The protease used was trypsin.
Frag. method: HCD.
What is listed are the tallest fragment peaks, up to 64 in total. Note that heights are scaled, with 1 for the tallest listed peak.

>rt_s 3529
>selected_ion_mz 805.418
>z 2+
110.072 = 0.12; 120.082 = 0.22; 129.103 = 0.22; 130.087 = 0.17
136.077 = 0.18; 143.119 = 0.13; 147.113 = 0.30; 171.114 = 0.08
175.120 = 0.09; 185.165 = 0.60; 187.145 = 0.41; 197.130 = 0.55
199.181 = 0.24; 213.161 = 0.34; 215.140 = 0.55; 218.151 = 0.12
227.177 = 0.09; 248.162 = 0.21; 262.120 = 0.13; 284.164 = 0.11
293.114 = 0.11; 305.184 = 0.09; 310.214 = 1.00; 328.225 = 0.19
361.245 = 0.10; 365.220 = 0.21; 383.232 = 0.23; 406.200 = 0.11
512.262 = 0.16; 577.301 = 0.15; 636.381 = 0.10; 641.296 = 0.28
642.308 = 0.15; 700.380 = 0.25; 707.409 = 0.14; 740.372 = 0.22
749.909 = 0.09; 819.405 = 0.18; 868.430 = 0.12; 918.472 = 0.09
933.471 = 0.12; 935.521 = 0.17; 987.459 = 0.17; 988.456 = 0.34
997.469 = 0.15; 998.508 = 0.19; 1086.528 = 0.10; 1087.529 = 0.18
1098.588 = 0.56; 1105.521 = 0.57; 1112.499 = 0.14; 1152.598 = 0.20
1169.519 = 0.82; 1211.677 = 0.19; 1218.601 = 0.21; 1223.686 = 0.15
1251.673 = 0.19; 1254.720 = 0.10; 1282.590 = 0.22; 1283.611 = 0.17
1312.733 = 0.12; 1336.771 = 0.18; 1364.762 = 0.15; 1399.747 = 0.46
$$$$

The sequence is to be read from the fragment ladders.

The precursor sits at m/z 805.418 with charge 2+, so the neutral mass is 1608.821 Da.

With water plus a proton (19.018) as the starting point, the y ladder from the C-terminus reads:
y1 147.113: +128.095 = K
y2 218.151: +71.038 = A
y3 365.220: +147.069 = F
y4 512.262: +147.042 = M(+15.99)
y5 641.296: +129.034 = E
y6 740.372: +99.076 = V
y7 868.430: +128.058 = Q
y8 997.469: +129.039 = E
y9 1112.499: +115.030 = D
y10 1169.519: +57.020 = G
y11 1282.590: +113.071 = L/I
Delta mass, final y ion to intact peptide (MH+): 327.24 = an unassigned stretch

b series, N-terminal residue first, counted from a proton (1.007):
b2 215.140: +214.133 = tentatively L/I + T, order unknown
b3 328.225: +113.085 = L/I
b? 1098.588: +770.363 = an unassigned stretch

Partial sequence: {214.133}LLGDEQVEM[Oxidation]FAK. I and L are not distinguished.

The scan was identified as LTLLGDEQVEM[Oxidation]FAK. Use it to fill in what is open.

- LT: calculated 214.132, observed 214.133
The whole peptide comes to 1608.807 Da, against 1608.821 measured.

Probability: 99%
Fragment assignments: 310.214 (b3-H2O), 1169.519 (y10), 1105.521 (y10-CH4SO), 1098.588 (b10), 197.130 (b2-H2O), 215.140 (b2), 187.145 (a2), 147.113 (y1), 641.296 (y5), 199.181 (int(LL-CO)), 129.103 (y1-H2O), 120.082 (Imm-F), 1282.590 (y11), 740.372 (y6), 365.220 (y3), 1218.601 (y11-CH4SO), 328.225 (b3), 130.087 (y1-NH3), 512.262 (y4), 997.469 (y8), 577.301 (y5-CH4SO), 1112.499 (y9), 143.119 (int(LG-CO)), 218.151 (y2), 933.471 (y8-CH4SO), 868.430 (y7), 227.177 (int(LL)), 171.114 (int(LG))